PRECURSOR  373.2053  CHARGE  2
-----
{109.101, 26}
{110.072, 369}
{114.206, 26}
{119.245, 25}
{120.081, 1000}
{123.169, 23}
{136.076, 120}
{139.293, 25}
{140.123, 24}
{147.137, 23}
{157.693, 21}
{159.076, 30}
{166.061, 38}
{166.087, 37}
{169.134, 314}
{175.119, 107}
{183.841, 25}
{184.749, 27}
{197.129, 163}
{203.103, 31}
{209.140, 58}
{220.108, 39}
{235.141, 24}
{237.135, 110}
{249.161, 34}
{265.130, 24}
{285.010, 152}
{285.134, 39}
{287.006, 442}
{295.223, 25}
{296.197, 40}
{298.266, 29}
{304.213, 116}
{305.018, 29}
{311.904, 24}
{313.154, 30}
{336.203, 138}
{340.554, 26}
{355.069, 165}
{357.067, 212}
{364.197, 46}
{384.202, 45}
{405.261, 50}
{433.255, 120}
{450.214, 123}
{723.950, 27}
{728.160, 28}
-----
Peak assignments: no ion series assigned
Possible sequences: no reliable match
Neutral mass: 744.396 Da

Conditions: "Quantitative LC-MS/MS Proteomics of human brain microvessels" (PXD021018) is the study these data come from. Sample source (organism): Homo sapiens. Sample conditions: material: brain microvessels; extract: tryptic peptides (FASP). Peptides were generated by digestion with trypsin. Acquired on Q Exactive HF with HCD.